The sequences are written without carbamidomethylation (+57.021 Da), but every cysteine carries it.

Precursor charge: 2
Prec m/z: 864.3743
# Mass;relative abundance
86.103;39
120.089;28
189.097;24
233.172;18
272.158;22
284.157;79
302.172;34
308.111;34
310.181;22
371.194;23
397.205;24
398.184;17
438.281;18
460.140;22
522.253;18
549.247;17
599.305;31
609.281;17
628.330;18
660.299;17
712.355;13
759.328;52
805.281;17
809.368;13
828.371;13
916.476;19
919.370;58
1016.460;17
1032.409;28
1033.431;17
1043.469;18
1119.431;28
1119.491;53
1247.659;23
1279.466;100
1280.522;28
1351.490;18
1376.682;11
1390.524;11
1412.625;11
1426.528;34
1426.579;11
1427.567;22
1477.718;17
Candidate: TSLFCSLCCTTSYK
Assignment confidence: 90%
Modified residues: only the fixed ones
Chemical formula: C72H114N18O25S3
Theoretical neutral mass: 1726.7365 Da
Precursor error: -1.4 ppm
Protein match: Zinc finger MYM-type protein 3 (ZMYM3, Q14202)
Explained peaks: 284.16 = b3-H2O | 302.17 = b3 | 310.18 = y2 | 397.21 = y3 | 599.31 = y5 | 609.28 = b5 | 759.33 = y6 | 919.37 = y7 | 1119.49 = y9 | 1426.58 = y11

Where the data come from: organism=Homo sapiens. Recorded for this sample: strain: induced pluripotent stem cell line 606A1, passage 46; material: cell lysate. Protease for the digest: trypsin. The spectra were recorded on TripleTOF 5600.